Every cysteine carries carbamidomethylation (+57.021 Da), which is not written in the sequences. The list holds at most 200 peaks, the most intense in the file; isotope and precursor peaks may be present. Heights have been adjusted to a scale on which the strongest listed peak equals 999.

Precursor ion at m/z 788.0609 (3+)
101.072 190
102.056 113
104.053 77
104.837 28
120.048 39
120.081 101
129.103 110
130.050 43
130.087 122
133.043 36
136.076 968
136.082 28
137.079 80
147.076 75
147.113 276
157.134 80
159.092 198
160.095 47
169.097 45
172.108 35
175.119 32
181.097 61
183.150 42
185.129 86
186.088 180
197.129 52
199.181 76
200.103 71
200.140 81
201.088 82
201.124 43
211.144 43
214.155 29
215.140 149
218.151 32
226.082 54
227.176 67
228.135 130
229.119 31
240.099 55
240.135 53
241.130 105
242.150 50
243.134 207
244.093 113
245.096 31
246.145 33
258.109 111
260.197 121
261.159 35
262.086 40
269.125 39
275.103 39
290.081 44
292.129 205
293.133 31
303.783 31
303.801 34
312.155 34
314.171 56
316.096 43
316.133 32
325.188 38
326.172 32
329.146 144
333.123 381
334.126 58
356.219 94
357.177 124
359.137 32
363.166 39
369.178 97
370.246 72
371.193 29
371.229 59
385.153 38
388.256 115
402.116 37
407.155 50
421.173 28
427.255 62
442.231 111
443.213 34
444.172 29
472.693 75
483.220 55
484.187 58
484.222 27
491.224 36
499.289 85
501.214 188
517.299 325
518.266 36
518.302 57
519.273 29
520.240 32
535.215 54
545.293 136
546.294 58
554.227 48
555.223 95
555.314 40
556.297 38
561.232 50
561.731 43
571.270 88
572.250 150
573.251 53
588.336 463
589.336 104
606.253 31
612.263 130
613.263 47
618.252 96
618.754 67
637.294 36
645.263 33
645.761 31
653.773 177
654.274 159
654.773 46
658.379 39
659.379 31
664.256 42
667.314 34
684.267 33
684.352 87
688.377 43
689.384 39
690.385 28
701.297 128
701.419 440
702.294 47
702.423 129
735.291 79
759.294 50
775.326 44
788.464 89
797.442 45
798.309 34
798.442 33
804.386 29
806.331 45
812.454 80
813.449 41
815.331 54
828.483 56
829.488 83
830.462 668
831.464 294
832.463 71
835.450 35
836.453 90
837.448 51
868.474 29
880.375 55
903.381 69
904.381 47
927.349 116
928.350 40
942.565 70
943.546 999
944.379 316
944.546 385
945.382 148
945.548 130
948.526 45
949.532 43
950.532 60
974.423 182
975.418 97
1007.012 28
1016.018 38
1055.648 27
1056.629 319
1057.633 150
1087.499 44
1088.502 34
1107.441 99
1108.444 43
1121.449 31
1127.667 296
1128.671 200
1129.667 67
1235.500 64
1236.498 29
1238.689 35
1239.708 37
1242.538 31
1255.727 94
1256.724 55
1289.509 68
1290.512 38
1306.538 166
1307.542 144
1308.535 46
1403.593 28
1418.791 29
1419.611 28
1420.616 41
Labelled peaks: y1 +K = 147.113 | y2 +I = 260.197 | y3 +Q = 388.256 | y4 +E = 517.299 | y5 +A = 588.336 | y6 +I = 701.419 | y7 +E = 830.462 | y8 +I = 943.546 | y9 +I = 1056.629 | y10 +A = 1127.667 | y11 +Q = 1255.727 | y12 +Y = 1418.791 | b2 +AN = 186.088 | b3 +M(ox) = 333.123 | b5 +PA = 501.214 | b6 +A = 572.250 | b7 +E = 701.297 | b8 +N = 815.331 | b9 +E = 944.379 | b10 +Y = 1107.441 | b11 +Q = 1235.500 | b12 +A = 1306.538 | b13 +I = 1419.611 | y1-H2O = 129.103 | y1-NH3 = 130.087 | y3-H2O = 370.246 | y3-NH3 = 371.229 | y4-H2O = 499.289 | y7-H2O = 812.454 | y11-NH3 = 1238.689 | y18-NH3++ = 1007.012 | b3-CH4SO = 269.125 | b3-NH3 = 316.096 | b5-NH3 = 484.187 | b6-NH3 = 555.223 | b7-CH4SO = 637.294 | b7-NH3 = 684.267 | b8-NH3 = 798.309 | b9-CH4SO = 880.375 | b9-NH3 = 927.349 | b12-CH4SO = 1242.538 | b12-NH3 = 1289.509 | int AI-CO = 157.134 | int PA = 169.097 | int QA-CO = 172.108 | int AI = 185.129 | int II-CO = 199.181 | int QA = 200.103 | int AE = 201.088 | int QI-CO = 214.155 | int IE-CO = 215.140 | int EN-H2O = 226.082 | int II = 227.176 | int EQ-H2O = 240.099 | int PAA = 240.135 | int QI = 242.150 | int IE = 243.134 | int EN = 244.093 | int M(ox)P = 245.096 | int EQ = 258.109 | int NM(ox) = 262.086 | int YQ = 292.129 | int EIA = 314.171 | int M(ox)PA = 316.133 | int AEQ = 329.146 | int IIE = 356.219 | int NM(ox)P = 359.137 | int YQA = 363.166 | int PAAE = 369.178 | int EQI = 371.193 | int NEY = 407.155 | int EYQ = 421.173 | int AIIE = 427.255 | int IAEQ = 442.231 | int EIAE = 443.213 | int AENE = 444.172 | int PAAEN = 483.220 | int NEYQ = 535.215 | int PAAENE = 612.263 | Imm-Q = 101.072 | Imm-E = 102.056 | Imm-M = 104.053 | Imm-Y = 136.076 | Imm-Y 13C = 137.079 | int YQ 13C = 293.133 | b3 13C = 334.126 | int PAAEN 13C = 484.222 | y4 13C = 518.302 | b6 13C = 573.251 | y5 13C = 589.336 | int PAAENE 13C = 613.263 | b7 13C = 702.294 | y6 13C = 702.423 | y7 13C = 831.464 | y7 13C2 = 832.463 | b9-NH3 13C = 928.350 | y8 13C = 944.546 | b9 13C = 945.382 | y8 13C2 = 945.548 | y9 13C = 1057.633 | b10 13C = 1108.444 | y10 13C = 1128.671 | y10 13C2 = 1129.667 | b11 13C = 1236.498 | y11 13C = 1256.724 | b12-NH3 13C = 1290.512 | b12 13C = 1307.542 | b12 13C2 = 1308.535 | b13 13C = 1420.616
Match: ANM(ox)PAAENEYQAIIEIAEQIK
Probability: 0.99
PTMs: oxidation on M3 | Monoisotopic mass: 2361.1522 Da | Mass error: +3.7 ppm | Protein: Alpha-actinin-1-like (LOC116297027, A0A6P8HXB0) | Protein positions: 551-571 | Neutral mass: 2361.161 Da | Order taken from the database: A1-N2, P4-A5

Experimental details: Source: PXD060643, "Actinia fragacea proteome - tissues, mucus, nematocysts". Sample source (organism): Actinia fragacea. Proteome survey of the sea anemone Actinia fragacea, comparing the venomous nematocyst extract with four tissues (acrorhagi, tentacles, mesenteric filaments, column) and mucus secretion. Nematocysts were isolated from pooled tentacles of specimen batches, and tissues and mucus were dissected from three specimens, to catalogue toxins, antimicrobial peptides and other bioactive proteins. Peptides were produced with trypsin as the protease. Instrument = Q Exactive HF; fragmentation = HCD.